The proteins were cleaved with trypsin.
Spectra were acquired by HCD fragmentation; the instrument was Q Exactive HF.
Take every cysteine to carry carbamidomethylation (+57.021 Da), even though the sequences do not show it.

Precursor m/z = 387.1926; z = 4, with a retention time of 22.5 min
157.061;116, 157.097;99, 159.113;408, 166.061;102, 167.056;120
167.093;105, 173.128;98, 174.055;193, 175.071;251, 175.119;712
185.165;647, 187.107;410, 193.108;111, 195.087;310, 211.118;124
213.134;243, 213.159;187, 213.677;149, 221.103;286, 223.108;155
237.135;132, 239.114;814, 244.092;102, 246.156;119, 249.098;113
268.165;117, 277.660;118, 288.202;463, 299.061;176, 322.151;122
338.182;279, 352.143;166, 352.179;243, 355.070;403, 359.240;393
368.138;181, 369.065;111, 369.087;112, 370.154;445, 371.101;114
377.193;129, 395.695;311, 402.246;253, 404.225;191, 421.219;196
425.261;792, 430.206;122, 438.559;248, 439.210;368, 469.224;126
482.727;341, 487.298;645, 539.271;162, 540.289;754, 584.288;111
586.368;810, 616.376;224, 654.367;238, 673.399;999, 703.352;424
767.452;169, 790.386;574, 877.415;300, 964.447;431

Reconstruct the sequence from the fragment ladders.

Precursor m/z = 387.1926, charge = 4+, neutral mass = 1544.741 Da.

The y ladder begins at 19.018 (water plus a proton) and is read from the C-terminus:
y1 175.119: +156.101 = R
y2 288.202: +113.083 = L/I
y3 425.261: +137.059 = H
y4 540.289: +115.028 = D
y5 703.352: +163.063 = Y
y6 790.386: +87.034 = S
y7 877.415: +87.029 = S
y8 964.447: +87.032 = S
What is left from the last y ion to MH+: 581.30 = a gap, not read here

b series | from N-terminus | start H+ (1.007):
b? 370.154: +369.147 = a gap, not read here
b? 469.224: +99.070 = V

Between the cleavages of b 469.224 and y 964.447, by the precursor mass: 113.08 = L/I

Result: [gap 369.147]VLSSSYDHLR, incomplete where a mass is shown. Any L could be I.

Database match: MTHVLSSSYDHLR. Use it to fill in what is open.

The gap of 369.147 is MTH, calculated 369.147.
Its calculated mass is 1544.741 Da, and the precursor gives 1544.741.

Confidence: high, 99%
What each peak is: 175.119 = y1 +R, 288.202 = y2 +L, 425.261 = y3 +H, 213.134 = y3^2, 540.289 = y4 +D, 703.352 = y5 +Y, 352.179 = y5^2, 790.386 = y6 +S, 395.695 = y6^2, 877.415 = y7 +S, 439.210 = y7^2, 964.447 = y8 +S, 482.727 = y8^2, 322.151 = y8^3, 539.271 = y9^2 +L, 438.559 = y11^3 +HV, 370.154 = b3 +MTH, 469.224 = b4 +V, 430.206 = y7-18^2, 352.143 = b3-18, 338.182 = THV internal